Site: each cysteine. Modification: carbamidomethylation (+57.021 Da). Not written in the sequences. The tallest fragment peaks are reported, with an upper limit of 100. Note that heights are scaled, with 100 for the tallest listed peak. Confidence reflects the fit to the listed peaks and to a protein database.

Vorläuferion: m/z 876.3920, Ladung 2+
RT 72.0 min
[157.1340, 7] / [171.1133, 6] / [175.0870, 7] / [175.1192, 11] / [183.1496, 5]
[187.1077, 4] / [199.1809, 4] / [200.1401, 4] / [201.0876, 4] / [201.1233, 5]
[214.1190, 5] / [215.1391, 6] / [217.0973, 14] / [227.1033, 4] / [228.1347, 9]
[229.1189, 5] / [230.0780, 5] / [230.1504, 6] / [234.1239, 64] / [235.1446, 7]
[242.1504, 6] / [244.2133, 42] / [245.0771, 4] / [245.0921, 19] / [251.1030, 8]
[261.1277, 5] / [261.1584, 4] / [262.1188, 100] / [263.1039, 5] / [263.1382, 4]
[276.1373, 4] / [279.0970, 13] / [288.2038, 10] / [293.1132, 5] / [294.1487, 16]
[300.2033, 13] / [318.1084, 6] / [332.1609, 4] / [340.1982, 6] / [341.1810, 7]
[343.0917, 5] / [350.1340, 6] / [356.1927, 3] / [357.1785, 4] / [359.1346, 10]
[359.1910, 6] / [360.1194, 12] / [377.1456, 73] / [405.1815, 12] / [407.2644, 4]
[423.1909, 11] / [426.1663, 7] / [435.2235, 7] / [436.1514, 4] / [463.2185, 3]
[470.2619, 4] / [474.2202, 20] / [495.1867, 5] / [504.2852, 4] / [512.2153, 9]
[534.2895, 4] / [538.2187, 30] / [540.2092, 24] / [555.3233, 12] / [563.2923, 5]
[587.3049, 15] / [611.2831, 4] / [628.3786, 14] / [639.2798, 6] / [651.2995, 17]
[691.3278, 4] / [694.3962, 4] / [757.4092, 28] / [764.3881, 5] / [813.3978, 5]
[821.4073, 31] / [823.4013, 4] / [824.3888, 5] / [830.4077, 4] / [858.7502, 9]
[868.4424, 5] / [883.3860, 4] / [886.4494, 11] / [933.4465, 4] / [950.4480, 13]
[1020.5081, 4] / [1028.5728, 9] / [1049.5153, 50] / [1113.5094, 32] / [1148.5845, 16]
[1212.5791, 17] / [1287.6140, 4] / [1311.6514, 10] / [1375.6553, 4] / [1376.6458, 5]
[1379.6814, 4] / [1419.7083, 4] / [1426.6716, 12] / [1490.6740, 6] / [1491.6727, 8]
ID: NFDYVYEGIIDEM[+15.9949]K - very high, 99%
Molecular formula: C79H114N16O27S; Bonds covered: 11 of 13; Source protein: Sulfotransferase, putative (EHI_197340, C4LVF0); Observed mass: 1750.769 Da; Order taken from the database: N1-F2, M13-K14
What each peak is: 294.1487 y2, 423.1909 y3, 538.2187 y4, 651.2995 y5, 764.3881 y6, 821.4073 y7, 950.4480 y8, 1113.5094 y9, 1212.5791 y10, 1375.6553 y11, 1490.6740 y12, 262.1188 b2, 377.1456 b3, 540.2092 b4, 639.2798 b5, 230.1504 y2-CH4SO, 276.1373 y2-H2O, 359.1910 y3-CH4SO, 405.1815 y3-H2O, 474.2202 y4-CH4SO, 587.3049 y5-CH4SO, 757.4092 y7-CH4SO, 886.4494 y8-CH4SO, 1049.5153 y9-CH4SO, 1148.5845 y10-CH4SO, 1311.6514 y11-CH4SO, 1426.6716 y12-CH4SO, 245.0921 b2-NH3, 359.1346 b3-H2O, 360.1194 b3-NH3, 234.1239 a2, 512.2153 a4, 611.2831 a5, 171.1133 int GI, 201.1233 int ID-CO, 229.1189 int ID, 235.1446 int YV-CO, 245.0771 int DE, 251.1030 int DY-CO, 263.1039 int FD, 263.1382 int YV, 279.0970 int DY, 293.1132 int YE, 350.1340 int YEG, 426.1663 int FDY, 463.2185 int YEGI, 1491.6727 y12 isotope

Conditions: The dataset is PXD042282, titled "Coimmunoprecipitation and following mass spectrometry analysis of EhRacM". Organism: Entamoeba histolytica HM-1:IMSS. Recorded for this sample: strain: HM-1:IMSS; material: trophozoites; genotype: HA-EhRacM overexpression; treatment: DSP crosslinking; medium: BIS medium; extract: anti-HA co-immunoprecipitation eluate. Digestion was done with trypsin. Spectra from Orbitrap Fusion Lumos.